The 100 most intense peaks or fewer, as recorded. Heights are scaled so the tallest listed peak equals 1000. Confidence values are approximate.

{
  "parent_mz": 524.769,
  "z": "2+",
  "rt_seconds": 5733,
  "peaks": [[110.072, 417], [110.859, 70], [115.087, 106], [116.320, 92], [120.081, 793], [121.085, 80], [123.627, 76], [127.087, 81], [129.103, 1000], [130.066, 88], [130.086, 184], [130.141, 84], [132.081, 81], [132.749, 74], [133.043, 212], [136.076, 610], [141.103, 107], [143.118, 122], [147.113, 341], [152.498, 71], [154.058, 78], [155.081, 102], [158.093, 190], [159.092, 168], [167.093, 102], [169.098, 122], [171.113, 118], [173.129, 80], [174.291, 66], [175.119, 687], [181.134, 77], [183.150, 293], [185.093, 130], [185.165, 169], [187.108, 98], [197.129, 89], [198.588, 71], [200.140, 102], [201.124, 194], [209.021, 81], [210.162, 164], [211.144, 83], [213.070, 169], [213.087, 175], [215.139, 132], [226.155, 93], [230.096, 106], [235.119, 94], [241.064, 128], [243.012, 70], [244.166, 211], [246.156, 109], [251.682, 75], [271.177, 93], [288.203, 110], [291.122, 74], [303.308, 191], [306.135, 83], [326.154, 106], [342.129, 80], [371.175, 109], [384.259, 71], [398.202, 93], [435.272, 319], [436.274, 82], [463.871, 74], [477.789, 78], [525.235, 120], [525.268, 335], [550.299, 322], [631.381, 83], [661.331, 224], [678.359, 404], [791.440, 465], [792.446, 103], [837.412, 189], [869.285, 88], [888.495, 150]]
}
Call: C[+57.0215]PLQDFLR
Estimated confidence: 99%
PTMs: carbamidomethylation on C1; Molecular formula: C46H73N13O13S; Monoisotopic mass: 1047.5172 Da; Cleavages seen: 7 of 7; Source protein: Lysosomal acid phosphatase (Acp2, P24638); Residues: 349-356; Measured neutral mass: 1047.523 Da
Fragment assignments: 175.119 y1 +R, 288.203 y2 +L, 435.272 y3 +F, 550.299 y4 +D, 678.359 y5 +Q, 791.440 y6 +L, 888.495 y7 +P, 371.175 b3 +C[+57.0215]PL, 158.093 y1-NH3, 271.177 y2-NH3, 661.331 y5-NH3, 133.043 a1, 230.096 a2, 120.081 immonium F, 121.085 immonium F iso1, 436.274 y3 iso1, 792.446 y6 iso1

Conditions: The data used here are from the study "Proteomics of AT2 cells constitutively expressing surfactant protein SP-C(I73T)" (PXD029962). organism=Mus musculus. Experimental condition: strain: C57BL/6J; material: isolated lung alveolar type 2 cells; genotype: Sftpc I73T knock-in (I73T/CreERT). Proteins were digested with trypsin. Instrument: Q Exactive HF; fragmentation: HCD.